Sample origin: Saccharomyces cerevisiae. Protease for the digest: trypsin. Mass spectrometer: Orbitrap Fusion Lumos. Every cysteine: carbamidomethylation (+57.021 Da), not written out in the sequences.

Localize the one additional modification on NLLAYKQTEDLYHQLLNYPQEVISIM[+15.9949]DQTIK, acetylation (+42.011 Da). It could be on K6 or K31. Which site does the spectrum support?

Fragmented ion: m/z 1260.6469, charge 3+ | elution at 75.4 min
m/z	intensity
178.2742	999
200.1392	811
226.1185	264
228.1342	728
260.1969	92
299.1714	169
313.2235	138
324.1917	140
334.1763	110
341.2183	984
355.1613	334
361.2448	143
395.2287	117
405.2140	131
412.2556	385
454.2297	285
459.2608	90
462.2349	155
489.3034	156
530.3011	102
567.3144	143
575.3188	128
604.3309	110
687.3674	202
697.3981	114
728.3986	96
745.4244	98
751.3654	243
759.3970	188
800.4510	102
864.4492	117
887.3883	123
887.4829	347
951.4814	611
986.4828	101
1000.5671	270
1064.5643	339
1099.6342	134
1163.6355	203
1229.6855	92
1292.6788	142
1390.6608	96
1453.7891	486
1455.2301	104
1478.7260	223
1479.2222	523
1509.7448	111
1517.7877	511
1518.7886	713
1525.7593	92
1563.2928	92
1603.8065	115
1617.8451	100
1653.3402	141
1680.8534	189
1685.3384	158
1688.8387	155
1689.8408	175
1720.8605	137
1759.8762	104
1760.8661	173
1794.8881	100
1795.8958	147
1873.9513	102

It is K6, and not K31, that fits y8 at 951.4814, y9 at 1064.5643 and y13 at 1517.7877. So it is K6: NLLAYK[+42.0106]QTEDLYHQLLNYPQEVISIM[+15.9949]DQTIK.

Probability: 0.90
Peak labels: y2 = 260.1969, y3 = 361.2448, y4 = 489.3034, y5 = 604.3309, y6 = 751.3654, y7 = 864.4492, y8 = 951.4814, y9 = 1064.5643, y10 = 1163.6355, y11 = 1292.6788, y13 = 1517.7877, y13 2+ = 759.3970, y14 = 1680.8534, y15 = 1794.8881, b2 = 228.1342, b3 = 341.2183, b4 = 412.2556, b5 = 575.3188, b6 = 745.4244, b14 = 1759.8762, b29 2+ = 1760.8661, y6-CH4SO = 687.3674, y7-CH4SO = 800.4510, y8-CH4SO = 887.4829, y9-CH4SO = 1000.5671, y10-CH4SO = 1099.6342, y13-CH4SO = 1453.7891, y25-NH3 2+ = 1509.7448, b3-NH3 = 324.1917, b4-NH3 = 395.2287, b6-NH3 = 728.3986, a2 = 200.1392, a3 = 313.2235, int. PQ = 226.1185, int. K[+42.0106]Q = 299.1714, int. YK[+42.0106] = 334.1763, int. PQE = 355.1613, int. AYK[+42.0106] = 405.2140, int. PQEV = 454.2297, int. YK[+42.0106]Q = 462.2349, int. PQEVI = 567.3144, y13 isotope = 1518.7886, y15 isotope = 1795.8958